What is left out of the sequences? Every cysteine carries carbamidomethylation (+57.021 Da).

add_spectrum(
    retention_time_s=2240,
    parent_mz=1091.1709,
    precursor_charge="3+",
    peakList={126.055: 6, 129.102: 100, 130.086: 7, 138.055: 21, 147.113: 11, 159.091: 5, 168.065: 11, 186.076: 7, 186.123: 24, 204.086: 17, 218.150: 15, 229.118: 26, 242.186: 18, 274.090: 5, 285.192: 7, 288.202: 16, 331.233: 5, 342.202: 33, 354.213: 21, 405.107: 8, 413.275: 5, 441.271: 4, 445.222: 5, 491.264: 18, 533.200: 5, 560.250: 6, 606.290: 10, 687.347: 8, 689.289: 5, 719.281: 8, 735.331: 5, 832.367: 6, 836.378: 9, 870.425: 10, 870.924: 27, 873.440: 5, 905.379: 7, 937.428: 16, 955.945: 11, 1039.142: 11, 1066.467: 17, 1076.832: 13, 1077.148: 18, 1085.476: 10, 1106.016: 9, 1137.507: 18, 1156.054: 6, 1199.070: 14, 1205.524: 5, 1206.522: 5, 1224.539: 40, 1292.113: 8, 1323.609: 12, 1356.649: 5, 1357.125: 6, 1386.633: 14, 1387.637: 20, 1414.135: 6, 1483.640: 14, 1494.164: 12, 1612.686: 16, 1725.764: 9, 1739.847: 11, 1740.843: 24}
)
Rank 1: (+43.01)-LKCDEWSVNSVGKIECVSAETTEDCIAK
Match probability: 0.95
Also possible: n/a
PTMs: carbamylation on the N-terminus | Molecular formula: C135H219N37O51S3 | Theoretical neutral mass: 3270.4843 Da | Mass error: +2.0 ppm | Matched intensity: 56% | Bond coverage: 23 of 27 | Protein match: Serotransferrin (TF, P02787) | Protein positions: 372-399 | Taxon: Homo sapiens | Order taken from the database: S7-V8, N9-V11, G12-K13
Ions assigned:
mz,ion
129.102,a1
130.086,y1-NH3
147.113,y1
159.091,immonium W
186.123,internal-GK
218.150,y2
242.186,internal-KI
285.192,b2
331.233,y3
405.107,internal-CDE
445.222,b3
491.264,y4
533.200,internal-KCDE
560.250,b4
606.290,y5
689.289,b5
735.331,y6
836.378,y7
937.428,y8
955.945,y17^2
1039.142,y27^3
1066.467,y9
1106.016,y20^2
1137.507,y10
1199.070,y22^2
1206.522,y11-H2O
1224.539,y11
1292.113,y23^2
1323.609,y12
1414.135,y25^2
1483.640,y13
1494.164,y26^2
1612.686,y14
1725.764,y15
Probably mixed in: VELVPAGKPFYCLSSEDLR, charge 2, m/z 1090.56; its peaks: b2 229.118, y2 288.202, b3 342.202, b4 441.271, y11 1386.633, y15 1739.847

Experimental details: Sample: Homo sapiens. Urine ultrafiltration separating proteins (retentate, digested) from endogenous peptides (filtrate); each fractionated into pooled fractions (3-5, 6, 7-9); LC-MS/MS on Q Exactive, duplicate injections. Sample details: material: urine; clinical group: healthy; extract: protein fraction (ultrafiltration retentate, digested); fraction: fraction 6; method: LC-MS/MS, Q Exactive. The fragments were produced by HCD.